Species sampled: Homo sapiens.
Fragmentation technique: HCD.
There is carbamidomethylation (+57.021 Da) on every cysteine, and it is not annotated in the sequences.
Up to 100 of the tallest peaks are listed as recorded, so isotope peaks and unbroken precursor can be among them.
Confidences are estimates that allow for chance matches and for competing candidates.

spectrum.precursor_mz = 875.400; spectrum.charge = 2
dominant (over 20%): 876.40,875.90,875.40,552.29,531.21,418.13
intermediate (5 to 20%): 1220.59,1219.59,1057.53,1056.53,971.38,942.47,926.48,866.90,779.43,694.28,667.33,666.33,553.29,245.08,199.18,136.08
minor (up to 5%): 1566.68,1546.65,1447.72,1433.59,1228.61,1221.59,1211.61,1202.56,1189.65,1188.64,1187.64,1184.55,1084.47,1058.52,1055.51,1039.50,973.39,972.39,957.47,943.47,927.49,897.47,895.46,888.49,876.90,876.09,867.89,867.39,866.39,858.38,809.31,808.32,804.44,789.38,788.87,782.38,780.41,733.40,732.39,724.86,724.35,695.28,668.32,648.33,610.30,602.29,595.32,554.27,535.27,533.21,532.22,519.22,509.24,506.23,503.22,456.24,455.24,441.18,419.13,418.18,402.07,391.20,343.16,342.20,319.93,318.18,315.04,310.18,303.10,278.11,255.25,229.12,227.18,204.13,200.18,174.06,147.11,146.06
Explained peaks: y1+ = 147.11, y2+ = 204.13, y3+ = 318.18, y4+ = 455.24, y5+ = 552.29, y6+ = 666.33, y7+ = 779.43, y8+ = 942.47, y9+ = 1056.53, y10+ = 1219.59, y10++ = 610.30, y12++ = 724.35, y13++ = 788.87, b1+ = 174.06, b2+ = 303.10, b3+ = 418.13, b4+ = 531.21, b5+ = 694.28, b6+ = 808.32, b7+ = 971.38, b8+ = 1084.47, b12+ = 1546.65, y5-NH3+ = 535.27, y9-NH3+ = 1039.50, y10-NH3+ = 1202.56, a1+ = 146.06, a4+ = 503.22, precursor-H2O++ = 866.39, precursor++ = 875.40, internal-DL = 229.12, internal-ED = 245.08, internal-YN = 278.11, internal-LYN = 391.20, internal-YNY = 441.18, internal-DLYN = 506.23, imm. Y = 136.08, b3+ 13C = 419.13, y4+ 13C = 456.24, b4+ 13C = 532.22, y6+ 13C = 667.33, b5+ 13C = 695.28, y12++ 13C = 724.86, y13++ 13C = 789.38, precursor++ 13C = 875.90, precursor++ 13C2 = 876.40, precursor++ 13C3 = 876.90, b7+ 13C = 972.39, b7+ 13C2 = 973.39, y9+ 13C = 1057.53, y10+ 13C = 1220.59, y10+ 13C2 = 1221.59
Possible identities: {"[Acetyl]-MEDLYNYINPHNGK": "99%"}
Modified residues: acetylation on the N-terminus | Matched intensity: 83% | Cleavages seen: 13 of 13 | Protein: Ribonucleoside-diphosphate reductase large subunit (RRM1, P23921) | Residues: 98-111 | Residues whose order the peaks leave open: none